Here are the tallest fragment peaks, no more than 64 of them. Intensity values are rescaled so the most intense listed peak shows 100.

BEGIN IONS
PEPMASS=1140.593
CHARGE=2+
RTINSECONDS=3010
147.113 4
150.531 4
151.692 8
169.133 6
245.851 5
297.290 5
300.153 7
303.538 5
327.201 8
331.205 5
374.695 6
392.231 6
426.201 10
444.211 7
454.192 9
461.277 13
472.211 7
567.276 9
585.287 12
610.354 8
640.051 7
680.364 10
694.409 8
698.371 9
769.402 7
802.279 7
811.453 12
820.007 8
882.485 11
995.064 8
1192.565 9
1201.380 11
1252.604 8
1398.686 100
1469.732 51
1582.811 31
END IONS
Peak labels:
y1 +K 147.11
y6 694.41
y11 1398.69
y12 +A 1469.73
y13 +L 1582.81
b5 472.21
b6 +L 585.29
b7 +L 698.37
b8 +L 811.45
b9 +A 882.49
b5-H2O 454.19
b6-H2O 567.28
b7-H2O 680.36
a5 444.21
Best hit: EGEGVLLLAPWEEYFLSSIK
Probability correct: 90%
Modifications: none
Monoisotopic mass: 2279.1726 Da
Matched intensity: 63%
Protein: RNA helicase (AT9943_LOCUS18679, A0A7G2FC71)
Protein positions: 2011-2030
Observed mass: 2279.171 Da
Order taken from the database: E1-V5, P10-Y14, F15-I19

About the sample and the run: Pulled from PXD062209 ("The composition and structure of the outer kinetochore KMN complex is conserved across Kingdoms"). The sample under study is from Arabidopsis thaliana. Conditions of this sample: material: cell suspension culture; extract: GSrhino affinity purification, on-bead digest. Protease used: trypsin. The instrument used was Q Exactive.